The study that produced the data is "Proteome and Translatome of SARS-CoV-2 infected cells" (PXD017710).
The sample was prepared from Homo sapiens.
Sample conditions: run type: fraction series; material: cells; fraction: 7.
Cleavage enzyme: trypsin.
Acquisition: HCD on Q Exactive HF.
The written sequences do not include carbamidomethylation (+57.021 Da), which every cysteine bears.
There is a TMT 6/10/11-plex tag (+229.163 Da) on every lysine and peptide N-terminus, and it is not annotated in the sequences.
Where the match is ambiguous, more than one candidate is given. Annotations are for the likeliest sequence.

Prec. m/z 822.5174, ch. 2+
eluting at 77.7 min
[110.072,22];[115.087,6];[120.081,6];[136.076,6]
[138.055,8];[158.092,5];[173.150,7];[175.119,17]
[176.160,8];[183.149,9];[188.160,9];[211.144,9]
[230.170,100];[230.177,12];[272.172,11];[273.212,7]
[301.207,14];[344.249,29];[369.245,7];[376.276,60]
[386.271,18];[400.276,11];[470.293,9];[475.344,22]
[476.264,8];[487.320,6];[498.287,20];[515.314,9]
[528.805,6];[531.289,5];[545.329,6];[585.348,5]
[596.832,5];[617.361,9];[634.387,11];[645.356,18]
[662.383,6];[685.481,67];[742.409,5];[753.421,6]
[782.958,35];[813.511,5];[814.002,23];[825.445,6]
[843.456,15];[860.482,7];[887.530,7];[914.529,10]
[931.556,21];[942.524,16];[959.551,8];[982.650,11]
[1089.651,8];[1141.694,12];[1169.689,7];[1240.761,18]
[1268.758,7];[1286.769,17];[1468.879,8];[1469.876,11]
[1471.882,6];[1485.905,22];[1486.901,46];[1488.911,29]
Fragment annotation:
  376.28 y1
  475.34 y2
  685.48 y4
  982.65 y7
  386.27 b1
  515.31 b2
  662.38 b3
  860.48 b5
  959.55 b6
  528.81 b7^2+
  1169.69 b8
  585.35 b8^2+
  1268.76 b9
  1240.76 y9-H2O
  498.29 b2-NH3
  645.36 b3-NH3
  742.41 b4-NH3
  843.46 b5-NH3
  942.52 b6-NH3
  487.32 a2
  634.39 a3
  931.56 a6
  1141.69 a8
  813.51 precursor-H2O^2+
  814.00 precursor-NH3^2+
  120.08 imm F
  230.17 cleaved tag
Best candidate: REFPTVPLVK
Certainty: almost certain, 99%
Formula: C72[13C]8H132N16[15N]2O18
Protein match: UTP--glucose-1-phosphate uridylyltransferase (UGP2, Q16851)
Observed mass: 1643.020 Da
Residues the ladder does not order: P4-T5